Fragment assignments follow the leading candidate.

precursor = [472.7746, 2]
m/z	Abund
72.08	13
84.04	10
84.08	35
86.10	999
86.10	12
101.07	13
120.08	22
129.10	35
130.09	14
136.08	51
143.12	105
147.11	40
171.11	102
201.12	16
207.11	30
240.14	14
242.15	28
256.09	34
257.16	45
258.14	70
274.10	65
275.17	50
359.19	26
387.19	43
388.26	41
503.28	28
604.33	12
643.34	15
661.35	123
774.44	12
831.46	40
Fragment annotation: 86.10: L/I immonium; 661.35: y6+; 143.12: a2+; 171.11: b2+; 258.14: y2-NH3+; 274.10: internal GTD; 275.17: y2+; 257.16: y2-H2O+; 387.19: internal LGTD; 388.26: y3+; 147.11: y1+; 831.46: y8+; 129.10: y1-H2O+; 84.08: K-NH3 immonium; 256.09: internal GTD-H2O; 503.28: y4+; 242.15: internal LQ; 643.34: y6-H2O+; 130.09: y1-NH3+; 101.07: Q immonium; 774.44: y7+; 604.33: y5+; 84.04: Q-NH3 immonium
Potential peptides:
- LGLGTDLQK, 99%
Mods: none | Precursor error: +0.8 ppm | Intensity explained: 91% | Backbone bonds with an ion: 8 of 8 | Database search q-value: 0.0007 | Residues the ladder does not order: none

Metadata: This one is from Arabidopsis thaliana. Conditions of this sample: strain: Col-0; genotype: wild type; extract: heat-stable protein fraction. The proteins had been digested by trypsin. The peptide ions were fragmented by HCD; the mass spectrometer was Q Exactive HF.